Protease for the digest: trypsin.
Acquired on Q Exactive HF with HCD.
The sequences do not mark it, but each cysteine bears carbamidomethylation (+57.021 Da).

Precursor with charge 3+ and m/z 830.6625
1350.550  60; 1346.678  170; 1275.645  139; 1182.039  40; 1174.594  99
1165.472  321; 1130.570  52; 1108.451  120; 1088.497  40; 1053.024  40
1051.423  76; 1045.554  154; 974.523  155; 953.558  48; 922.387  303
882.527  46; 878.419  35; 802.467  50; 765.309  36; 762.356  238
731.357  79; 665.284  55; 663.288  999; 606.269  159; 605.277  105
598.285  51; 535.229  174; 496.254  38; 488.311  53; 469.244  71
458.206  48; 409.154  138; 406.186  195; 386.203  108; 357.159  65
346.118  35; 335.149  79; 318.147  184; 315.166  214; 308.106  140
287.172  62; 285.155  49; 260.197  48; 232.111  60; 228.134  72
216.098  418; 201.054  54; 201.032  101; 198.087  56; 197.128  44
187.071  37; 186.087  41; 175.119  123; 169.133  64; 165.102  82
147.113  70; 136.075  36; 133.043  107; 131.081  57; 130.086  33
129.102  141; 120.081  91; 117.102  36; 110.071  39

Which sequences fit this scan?
FCTPVCTGGCGQGGECVGAEACR
Conf.: firm, 99%

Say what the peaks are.
175.119 y(1) +R
335.149 y(2) +C
406.186 y(3) +A
535.229 y(4) +E
606.269 y(5) +A
663.288 y(6) +G
762.356 y(7) +V
922.387 y(8) +C
1051.423 y(9) +E
1108.451 y(10) +G
1165.472 y(11) +G
1350.550 y(13) +GQ
308.106 b(2) +FC
409.154 b(3) +T
605.277 b(5) +PV
765.309 b(6) +C
169.133 PV-CO internal
186.087 GQ internal
187.071 GE internal
197.128 PV internal
198.087 TGG-H2O internal
216.098 TGG internal
228.134 VGA internal
346.118 CGQ internal
357.159 PVC internal
458.206 CTPV internal
120.081 imm. F
133.043 imm. C(cam)

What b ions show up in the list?
b2, b3, b5 and b6.

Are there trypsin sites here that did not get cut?
It has none.